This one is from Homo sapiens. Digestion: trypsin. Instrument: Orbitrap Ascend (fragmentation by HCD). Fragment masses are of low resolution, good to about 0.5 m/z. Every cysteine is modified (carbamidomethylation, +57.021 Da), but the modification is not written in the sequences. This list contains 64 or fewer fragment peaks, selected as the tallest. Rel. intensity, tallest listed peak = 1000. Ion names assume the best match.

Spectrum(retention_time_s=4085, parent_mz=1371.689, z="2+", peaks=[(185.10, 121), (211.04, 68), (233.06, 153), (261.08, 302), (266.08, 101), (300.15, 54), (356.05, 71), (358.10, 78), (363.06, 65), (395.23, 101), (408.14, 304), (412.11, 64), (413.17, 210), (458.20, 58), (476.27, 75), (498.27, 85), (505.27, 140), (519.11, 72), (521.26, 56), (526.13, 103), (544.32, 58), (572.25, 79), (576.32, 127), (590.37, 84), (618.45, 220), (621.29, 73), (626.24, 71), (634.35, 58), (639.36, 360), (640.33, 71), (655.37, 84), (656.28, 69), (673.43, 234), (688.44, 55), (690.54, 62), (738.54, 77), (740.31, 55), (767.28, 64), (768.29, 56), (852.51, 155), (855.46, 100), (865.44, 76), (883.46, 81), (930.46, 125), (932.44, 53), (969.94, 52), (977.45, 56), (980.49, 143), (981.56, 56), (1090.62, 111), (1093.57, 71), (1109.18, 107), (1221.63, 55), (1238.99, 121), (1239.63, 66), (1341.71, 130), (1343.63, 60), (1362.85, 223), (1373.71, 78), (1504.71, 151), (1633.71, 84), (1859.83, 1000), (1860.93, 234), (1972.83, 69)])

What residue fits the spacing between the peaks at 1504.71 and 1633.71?
Peak-to-peak difference 129.00; matches glutamate (E), residue mass 129.04.

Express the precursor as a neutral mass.
2741.363 Da [(m/z − 1.00728) × 2].

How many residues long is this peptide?
The peptide is 22 residues long.

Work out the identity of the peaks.
185.10 (y1), 266.08 (b2), 300.15 (y2), 363.06 (b3), 412.11 (y3-NH3), 498.27 (a4), 526.13 (b4), 621.29 (y5-H2O), 639.36 (y5), 640.33 (y5+i), 655.37 (b5-H2O), 673.43 (b5), 738.54 (y6), 852.51 (y7), 855.46 (a7), 865.44 (b7-H2O), 883.46 (b7), 930.46 (y15(2+)), 980.49 (y8 or b8), 1093.57 (y9), 1109.18 (y18(2+)), 1221.63 (b10-NH3), 1238.99 (y20(2+)), 1341.71 (y11), 1362.85 (parent-H2O(2+)), 1373.71 (a11), 1504.71 (y12), 1633.71 (y13), 1859.83 (y15), 1860.93 (y15+i), 1972.83 (y16)

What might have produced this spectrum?
EK[Label:13C(6)15N(2)]PYFPIPEEYTFIQNVPLEDR[Label:13C(6)15N(4)]
Posterior probability: 99%

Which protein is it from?
Heterogeneous nuclear ribonucleoprotein U (HNRNPU, Q00839), residues 463 to 484.

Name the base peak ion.
At m/z 1859.83: y15, corresponding to the last 15 residues (PEEYTFIQNVPLEDR), charge 1+.